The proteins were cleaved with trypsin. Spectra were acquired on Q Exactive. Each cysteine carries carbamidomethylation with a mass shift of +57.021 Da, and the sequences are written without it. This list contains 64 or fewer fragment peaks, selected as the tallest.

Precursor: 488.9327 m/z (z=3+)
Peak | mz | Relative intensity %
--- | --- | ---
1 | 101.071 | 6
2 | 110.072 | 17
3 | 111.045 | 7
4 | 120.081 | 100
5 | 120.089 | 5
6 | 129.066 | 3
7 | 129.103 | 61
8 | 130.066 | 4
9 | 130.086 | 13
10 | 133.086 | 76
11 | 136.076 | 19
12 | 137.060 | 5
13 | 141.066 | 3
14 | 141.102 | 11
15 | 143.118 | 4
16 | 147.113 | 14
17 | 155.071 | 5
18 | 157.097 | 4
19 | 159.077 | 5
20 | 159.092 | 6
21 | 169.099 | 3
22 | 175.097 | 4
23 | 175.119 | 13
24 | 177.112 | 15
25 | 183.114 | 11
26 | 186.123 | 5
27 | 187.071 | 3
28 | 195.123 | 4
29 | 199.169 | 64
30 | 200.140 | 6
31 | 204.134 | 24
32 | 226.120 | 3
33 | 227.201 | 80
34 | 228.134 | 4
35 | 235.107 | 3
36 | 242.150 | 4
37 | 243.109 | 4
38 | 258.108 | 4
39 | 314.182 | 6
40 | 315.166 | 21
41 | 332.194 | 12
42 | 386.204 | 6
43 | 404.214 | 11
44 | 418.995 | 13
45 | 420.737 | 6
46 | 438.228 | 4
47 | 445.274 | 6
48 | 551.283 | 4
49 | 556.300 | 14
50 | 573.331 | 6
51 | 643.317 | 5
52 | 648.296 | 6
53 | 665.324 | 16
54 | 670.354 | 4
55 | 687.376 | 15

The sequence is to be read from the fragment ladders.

With a charge of 3+, the precursor at m/z 488.9327 amounts to 1463.776 Da as a neutral molecule.

y series, read from the C-terminus, starting from water plus a proton (19.018):
y1 147.113: +128.095 = K
y2 204.134: +57.021 = G
y3 332.194: +128.060 = Q
y4 445.274: +113.080 = L/I
y5 573.331: +128.057 = Q
y6 687.376: +114.045 = N
MH+ exceeds the last y ion by 777.41, corresponding to an unread stretch

Starting from a proton (1.007), the b series reads from the N-terminus:
b? 404.214: +403.207 = an unread stretch
b? 551.283: +147.069 = F
b? 665.324: +114.041 = N

Given the precursor mass, the b ion at 665.324 and the y ion at 687.376 break bonds that are 113.09 apart: L/I

So far the sequence reads [403.207 Da]FNLNQLQGK, with masses in place of the unread parts. Each L may be isoleucine.

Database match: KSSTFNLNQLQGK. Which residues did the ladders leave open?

The gap of 403.207 is KSST, calculated 403.207.
Total: 1463.773 Da calculated, 1463.776 Da from the precursor.

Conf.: confident
Explained peaks:
m/z 101.071: immonium Q
m/z 120.081: immonium F
m/z 129.103: y1-H2O
m/z 130.086: y1-NH3
m/z 147.113: y1
m/z 186.123: y2-H2O
m/z 204.134: y2
m/z 314.182: y3-H2O
m/z 315.166: y3-NH3
m/z 332.194: y3
m/z 386.204: b4-H2O
m/z 404.214: b4
m/z 445.274: y4
m/z 551.283: b5
m/z 556.300: y5-NH3
m/z 573.331: y5
m/z 648.296: b6-NH3
m/z 665.324: b6
m/z 670.354: y6-NH3
m/z 687.376: y6